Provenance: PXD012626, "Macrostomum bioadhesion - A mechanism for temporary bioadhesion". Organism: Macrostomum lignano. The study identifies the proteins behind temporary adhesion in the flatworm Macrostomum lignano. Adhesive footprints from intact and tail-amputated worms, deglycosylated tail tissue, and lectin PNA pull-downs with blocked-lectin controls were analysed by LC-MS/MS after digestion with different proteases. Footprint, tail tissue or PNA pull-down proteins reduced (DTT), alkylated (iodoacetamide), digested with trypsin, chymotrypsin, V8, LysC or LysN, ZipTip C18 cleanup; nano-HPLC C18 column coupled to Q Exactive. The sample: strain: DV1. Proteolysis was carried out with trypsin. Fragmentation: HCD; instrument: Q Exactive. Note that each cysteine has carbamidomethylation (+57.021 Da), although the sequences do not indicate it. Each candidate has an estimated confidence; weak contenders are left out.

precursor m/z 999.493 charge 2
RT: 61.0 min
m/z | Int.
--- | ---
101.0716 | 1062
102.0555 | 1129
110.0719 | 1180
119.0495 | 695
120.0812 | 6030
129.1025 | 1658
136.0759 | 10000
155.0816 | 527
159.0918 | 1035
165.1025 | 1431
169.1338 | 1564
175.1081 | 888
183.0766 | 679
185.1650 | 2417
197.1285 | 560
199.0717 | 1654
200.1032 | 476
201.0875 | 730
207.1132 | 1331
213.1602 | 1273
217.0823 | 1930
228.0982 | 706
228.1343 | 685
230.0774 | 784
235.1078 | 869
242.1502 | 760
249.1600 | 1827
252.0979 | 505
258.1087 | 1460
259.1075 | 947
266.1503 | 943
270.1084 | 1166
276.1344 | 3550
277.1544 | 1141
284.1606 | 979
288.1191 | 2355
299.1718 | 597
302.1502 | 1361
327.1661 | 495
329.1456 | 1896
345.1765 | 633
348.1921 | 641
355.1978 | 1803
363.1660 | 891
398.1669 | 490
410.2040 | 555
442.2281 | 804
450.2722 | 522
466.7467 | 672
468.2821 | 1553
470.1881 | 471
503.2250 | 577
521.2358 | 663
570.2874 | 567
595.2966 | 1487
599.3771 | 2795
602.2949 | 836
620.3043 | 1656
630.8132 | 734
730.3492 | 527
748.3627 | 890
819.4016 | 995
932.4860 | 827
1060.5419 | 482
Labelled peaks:
- 175.1081: y2
- 276.1344: b2
- 363.1660: b3
- 521.2358: b5
- 620.3043: b6
- 748.3627: b7
- 819.4016: b8
- 932.4860: b9
- 1060.5419: b10
- 259.1075: b2-NH3
- 503.2250: b5-H2O
- 602.2949: b6-H2O
- 730.3492: b7-H2O
- 270.1084: int. EAS-H2O
- 288.1191: int. EAS
- 299.1718: int. AVQ
- 329.1456: int. QEA
- 345.1765: int. SSAV
- 348.1921: int. AYL
- 442.2281: int. ALQE
- 101.0716: Imm-Q
- 102.0555: Imm-E
- 120.0812: Imm-F
- 136.0759: Imm-Y
Peptide matches:
1) FQSSAVQALQEASEAYLVG: 0.99
Intensity explained: 48%
Cleavages seen: 9 of 18
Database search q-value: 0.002